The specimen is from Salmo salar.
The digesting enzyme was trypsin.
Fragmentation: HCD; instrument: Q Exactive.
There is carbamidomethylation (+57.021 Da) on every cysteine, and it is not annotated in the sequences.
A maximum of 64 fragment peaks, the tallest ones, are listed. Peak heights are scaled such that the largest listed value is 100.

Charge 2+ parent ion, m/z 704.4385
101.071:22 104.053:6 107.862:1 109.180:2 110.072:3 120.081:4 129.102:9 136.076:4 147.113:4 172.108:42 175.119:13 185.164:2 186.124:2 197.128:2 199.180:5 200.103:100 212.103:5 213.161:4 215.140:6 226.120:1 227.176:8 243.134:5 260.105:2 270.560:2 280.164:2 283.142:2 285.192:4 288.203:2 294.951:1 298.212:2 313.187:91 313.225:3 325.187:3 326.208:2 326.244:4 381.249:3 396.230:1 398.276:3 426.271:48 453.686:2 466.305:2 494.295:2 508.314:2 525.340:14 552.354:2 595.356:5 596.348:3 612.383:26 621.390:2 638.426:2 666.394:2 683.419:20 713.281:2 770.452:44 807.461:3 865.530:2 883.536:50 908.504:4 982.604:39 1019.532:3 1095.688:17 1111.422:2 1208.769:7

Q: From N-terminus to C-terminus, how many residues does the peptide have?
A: 14 residues long.

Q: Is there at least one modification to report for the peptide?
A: The answer is no.

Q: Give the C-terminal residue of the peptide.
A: R = arginine.

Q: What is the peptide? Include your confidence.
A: GAALLVLSAPNLLR
Probability correct: 99%

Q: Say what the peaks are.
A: 101.071 = a2 | 172.108 = a3 | 175.119 = y1 | 185.164 = internal LV-CO | 199.180 = internal LL-CO | 200.103 = b3 | 212.103 = internal PN | 213.161 = internal LV | 227.176 = internal LL | 283.142 = internal APN | 285.192 = a4 | 288.203 = y2 | 298.212 = internal ALL | 313.187 = b4 | 325.187 = internal PNL | 326.244 = internal LLV | 398.276 = a5 | 426.271 = b5 | 525.340 = b6 | 595.356 = y5-NH3 | 612.383 = y5 | 638.426 = b7 | 666.394 = y6-NH3 | 683.419 = y6 | 770.452 = y7 | 865.530 = y8-H2O | 883.536 = y8 | 982.604 = y9 | 1095.688 = y10 | 1208.769 = y11

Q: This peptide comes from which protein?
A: Complement C3 (LOC106595495, A0A1S3QRL5), residues 24 to 37 (not unique: other genes encoding it, 3).

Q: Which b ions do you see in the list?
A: b3, b4, b5, b6 and b7.

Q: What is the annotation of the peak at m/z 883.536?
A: The ion y8 gives the peak at m/z 883.536; it corresponds to the last 8 residues (LSAPNLLR), charge 1+.